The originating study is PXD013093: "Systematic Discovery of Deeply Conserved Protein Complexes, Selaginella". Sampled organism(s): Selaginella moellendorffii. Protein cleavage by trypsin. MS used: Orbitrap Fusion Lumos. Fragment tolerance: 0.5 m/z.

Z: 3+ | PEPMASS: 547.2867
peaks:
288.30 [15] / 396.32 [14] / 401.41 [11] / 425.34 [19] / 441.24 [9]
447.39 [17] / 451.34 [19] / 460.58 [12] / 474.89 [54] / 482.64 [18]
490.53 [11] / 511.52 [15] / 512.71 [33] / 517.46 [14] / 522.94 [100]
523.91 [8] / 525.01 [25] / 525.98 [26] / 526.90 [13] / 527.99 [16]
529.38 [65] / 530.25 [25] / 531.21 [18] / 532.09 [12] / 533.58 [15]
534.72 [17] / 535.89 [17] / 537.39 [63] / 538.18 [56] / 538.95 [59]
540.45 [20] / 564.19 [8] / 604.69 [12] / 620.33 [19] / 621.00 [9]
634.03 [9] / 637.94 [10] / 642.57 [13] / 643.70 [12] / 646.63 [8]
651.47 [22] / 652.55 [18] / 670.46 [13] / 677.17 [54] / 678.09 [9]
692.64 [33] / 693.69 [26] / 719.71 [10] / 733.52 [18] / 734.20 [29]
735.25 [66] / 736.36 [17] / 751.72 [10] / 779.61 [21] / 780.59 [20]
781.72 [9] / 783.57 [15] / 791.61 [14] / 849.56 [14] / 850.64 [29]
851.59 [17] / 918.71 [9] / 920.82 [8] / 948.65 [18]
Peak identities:
| m/z | ion |
|---|---|
| 288.30 | y2 |
| 401.41 | y3 |
| 529.38 | y4 |
| 692.64 | y5 |
| 791.61 | y6 |
| 396.32 | y6^2 |
| 920.82 | y7 |
| 849.56 | b7 |
| 425.34 | b7^2 |
| 948.65 | b8 |
| 474.89 | b8^2 |
| 677.17 | b11^2 |
| 733.52 | b12^2 |
| 511.52 | y4-H2O |
| 530.25 | y4 M+1 |
Best candidate: ERPSSYEVYQLLR
Estimated probability: 0.99
Next best: n/a
Molecular formula: C73H114N20O23
Error: +1.0 ppm
Intensity explained: 27%
Neutral mass: 1638.838 Da
Order taken from the database: E1-Y6